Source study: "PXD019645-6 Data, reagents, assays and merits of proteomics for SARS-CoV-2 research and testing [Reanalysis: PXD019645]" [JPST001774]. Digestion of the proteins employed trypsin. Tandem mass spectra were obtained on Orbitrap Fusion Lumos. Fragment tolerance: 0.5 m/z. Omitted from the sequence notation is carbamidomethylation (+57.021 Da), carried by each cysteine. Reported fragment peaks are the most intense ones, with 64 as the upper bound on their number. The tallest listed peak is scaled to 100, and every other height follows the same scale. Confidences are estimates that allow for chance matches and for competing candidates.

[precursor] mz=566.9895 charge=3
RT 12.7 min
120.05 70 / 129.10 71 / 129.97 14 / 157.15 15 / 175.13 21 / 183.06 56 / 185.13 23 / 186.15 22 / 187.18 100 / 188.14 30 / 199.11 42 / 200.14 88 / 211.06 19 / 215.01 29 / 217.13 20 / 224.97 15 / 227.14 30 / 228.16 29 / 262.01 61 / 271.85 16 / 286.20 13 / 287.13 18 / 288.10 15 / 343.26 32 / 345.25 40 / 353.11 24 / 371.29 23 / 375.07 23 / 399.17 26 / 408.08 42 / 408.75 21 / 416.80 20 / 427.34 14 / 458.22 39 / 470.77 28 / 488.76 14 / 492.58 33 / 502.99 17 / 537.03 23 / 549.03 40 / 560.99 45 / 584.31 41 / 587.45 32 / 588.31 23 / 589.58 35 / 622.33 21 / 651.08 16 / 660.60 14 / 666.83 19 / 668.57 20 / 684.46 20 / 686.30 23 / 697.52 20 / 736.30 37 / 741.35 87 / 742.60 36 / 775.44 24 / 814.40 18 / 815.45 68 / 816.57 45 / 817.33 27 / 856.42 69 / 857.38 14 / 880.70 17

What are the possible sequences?
* QVFNLLKDGPEIGLR (confidence 0.99)

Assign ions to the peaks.
imm(F) at 120.05; y1 at 175.13; a2 at 200.14; b2-NH3 at 211.06; y3 at 345.25; y7(2+) at 371.29; y4 at 458.22; b8-H2O(2+) at 470.77; y9(2+) at 492.58; parent-H2O(3+) at 560.99; b5-H2O at 584.31; y5 at 587.45; y6 at 684.46; y13(2+) at 736.30; y7 at 741.35; y8 at 856.42; y8 13C at 857.38

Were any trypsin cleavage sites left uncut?
1: after K7.

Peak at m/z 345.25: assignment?
The peak at m/z 345.25 comes from y3, that is, the last 3 residues (GLR), charge 1+.

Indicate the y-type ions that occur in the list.
y1, y3, y4, y5, y6, y7, y8, y9 and y13.